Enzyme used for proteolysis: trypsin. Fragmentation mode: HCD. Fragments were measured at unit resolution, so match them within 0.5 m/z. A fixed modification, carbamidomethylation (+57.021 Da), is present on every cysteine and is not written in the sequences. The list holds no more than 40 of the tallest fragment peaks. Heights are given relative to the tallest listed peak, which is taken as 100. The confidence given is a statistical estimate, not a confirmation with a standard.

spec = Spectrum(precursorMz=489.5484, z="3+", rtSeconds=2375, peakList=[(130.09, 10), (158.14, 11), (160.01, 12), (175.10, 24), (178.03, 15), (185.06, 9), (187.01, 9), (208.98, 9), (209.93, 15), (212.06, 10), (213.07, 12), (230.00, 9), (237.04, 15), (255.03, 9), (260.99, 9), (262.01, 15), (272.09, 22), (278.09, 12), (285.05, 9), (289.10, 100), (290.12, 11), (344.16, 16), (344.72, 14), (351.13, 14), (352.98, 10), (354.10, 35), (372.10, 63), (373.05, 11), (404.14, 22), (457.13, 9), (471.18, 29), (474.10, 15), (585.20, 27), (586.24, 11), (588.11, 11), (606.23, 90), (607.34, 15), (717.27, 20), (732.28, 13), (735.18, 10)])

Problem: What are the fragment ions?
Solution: 175.10 [y1 +R], 289.10 [y2 +N], 404.14 [y3 +D], 606.23 [y5 +DS], 735.18 [y6 +E], 372.10 [b3 +SFH], 471.18 [b4 +V], 585.20 [b5 +N], 732.28 [b6 +F], 272.09 [y2-NH3], 474.10 [y4-NH3], 354.10 [b3-H2O], 344.16 [a3], 373.05 [b3 iso1], 586.24 [b5 iso1], 607.34 [y5 iso1]

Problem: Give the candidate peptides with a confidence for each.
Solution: SFHVNFEDSDNR
Estimated confidence: 99%